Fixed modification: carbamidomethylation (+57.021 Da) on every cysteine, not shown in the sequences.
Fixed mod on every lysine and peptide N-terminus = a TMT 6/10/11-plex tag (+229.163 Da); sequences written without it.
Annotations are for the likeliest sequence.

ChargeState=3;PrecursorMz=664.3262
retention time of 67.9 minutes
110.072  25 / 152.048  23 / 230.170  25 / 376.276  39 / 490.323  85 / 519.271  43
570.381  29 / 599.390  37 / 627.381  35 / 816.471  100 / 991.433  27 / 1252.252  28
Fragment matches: y4 (519.271); y8 (991.433); b2 +LF (490.323); b3 +H (627.381); a3 (599.390); imm H (110.072); tag ion (230.170)
Best candidate: LFHPFEPEMDACIR (90%)
Monoisotopic mass: 1989.9644 Da
From protein: Sex hormone-binding globulin (shbg, Q64HD0)
Taxon: Danio rerio
Order taken from the database: L1-F2, P4-E6, P7-D10, A11-R14

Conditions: The sample under study is from Danio rerio. Conditions of this sample: material: testis; time: 21 days exposure. The enzyme used for digestion was trypsin. Which instrument? Q Exactive.